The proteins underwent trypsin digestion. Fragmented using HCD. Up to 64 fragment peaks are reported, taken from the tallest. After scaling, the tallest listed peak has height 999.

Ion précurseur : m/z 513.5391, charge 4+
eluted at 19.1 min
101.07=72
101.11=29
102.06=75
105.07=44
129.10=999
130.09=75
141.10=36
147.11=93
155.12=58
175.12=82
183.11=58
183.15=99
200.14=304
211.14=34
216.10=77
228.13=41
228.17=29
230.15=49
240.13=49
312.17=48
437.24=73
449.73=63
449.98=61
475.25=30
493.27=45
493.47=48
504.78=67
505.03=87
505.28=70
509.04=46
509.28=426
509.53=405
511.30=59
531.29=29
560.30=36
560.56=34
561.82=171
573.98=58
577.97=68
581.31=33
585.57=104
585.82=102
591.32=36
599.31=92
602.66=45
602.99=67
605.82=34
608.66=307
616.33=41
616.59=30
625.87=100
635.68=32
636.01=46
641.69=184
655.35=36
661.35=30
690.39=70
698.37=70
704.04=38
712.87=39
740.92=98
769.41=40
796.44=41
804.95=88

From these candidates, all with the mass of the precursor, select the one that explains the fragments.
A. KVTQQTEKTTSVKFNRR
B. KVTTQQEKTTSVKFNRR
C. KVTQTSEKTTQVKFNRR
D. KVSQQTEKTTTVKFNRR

Answer: D
Matches (b and y ions) = 4 for A, 4 for B, 4 for C and 10 for D.

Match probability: 99%
Annotation: immonium Q (101.07) | a1 (101.11) | immonium E (102.06) | y1 (175.12) | b2-NH3 (211.14) | b2 (228.17) | prec-H2O⁴⁺ (509.04) | prec-NH3⁴⁺ (509.28) | prec-NH3⁴⁺ 13C (509.53) | y8²⁺ (511.30) | y9²⁺ (561.82) | y15³⁺ (608.66) | y10²⁺ (625.87) | y16³⁺ (641.69) | y11²⁺ (690.39) | y12²⁺ (740.92) | y13-NH3²⁺ (796.44) | y13²⁺ (804.95)